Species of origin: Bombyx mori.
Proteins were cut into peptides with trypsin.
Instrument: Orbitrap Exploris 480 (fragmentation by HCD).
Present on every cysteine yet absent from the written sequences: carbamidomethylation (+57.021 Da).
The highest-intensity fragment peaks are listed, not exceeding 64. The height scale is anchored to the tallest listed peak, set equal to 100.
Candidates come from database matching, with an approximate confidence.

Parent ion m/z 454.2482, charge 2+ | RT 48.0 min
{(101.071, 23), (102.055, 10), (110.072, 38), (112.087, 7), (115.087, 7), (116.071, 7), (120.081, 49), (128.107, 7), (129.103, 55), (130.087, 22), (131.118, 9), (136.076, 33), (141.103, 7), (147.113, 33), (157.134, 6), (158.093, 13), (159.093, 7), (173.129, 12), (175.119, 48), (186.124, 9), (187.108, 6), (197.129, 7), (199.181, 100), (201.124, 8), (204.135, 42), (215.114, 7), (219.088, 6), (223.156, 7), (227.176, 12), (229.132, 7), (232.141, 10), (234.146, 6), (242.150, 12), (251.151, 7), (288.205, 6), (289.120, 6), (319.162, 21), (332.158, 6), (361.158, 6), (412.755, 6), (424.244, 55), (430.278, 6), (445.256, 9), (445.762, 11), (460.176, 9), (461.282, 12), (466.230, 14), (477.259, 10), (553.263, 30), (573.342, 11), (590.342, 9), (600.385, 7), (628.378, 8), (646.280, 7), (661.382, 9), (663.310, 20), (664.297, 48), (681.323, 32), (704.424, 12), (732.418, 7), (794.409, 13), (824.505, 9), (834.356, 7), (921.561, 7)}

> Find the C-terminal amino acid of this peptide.
Lysine (K).

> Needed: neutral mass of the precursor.
The expression (m/z − 1.00728) × 2 evaluates to 906.482 Da.

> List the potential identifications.
LIQSFDGK
Confidence: 99%
Close rivals: none found

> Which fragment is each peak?
147.113 y1; 204.135 y2; 319.162 y3; 466.230 y4; 553.263 y5; 681.323 y6; 794.409 y7; 227.176 b2; 129.103 y1-H2O; 130.087 y1-NH3; 186.124 y2-H2O; 187.108 y2-NH3; 663.310 y6-H2O; 664.297 y6-NH3; 332.158 y6-H2O++; 199.181 a2; 242.150 int. IQ; 101.071 imm Q; 120.081 imm F

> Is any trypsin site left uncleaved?
It has none.

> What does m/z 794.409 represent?
The signal at m/z 794.409 corresponds to y7, namely the last 7 residues (IQSFDGK), charge 1+.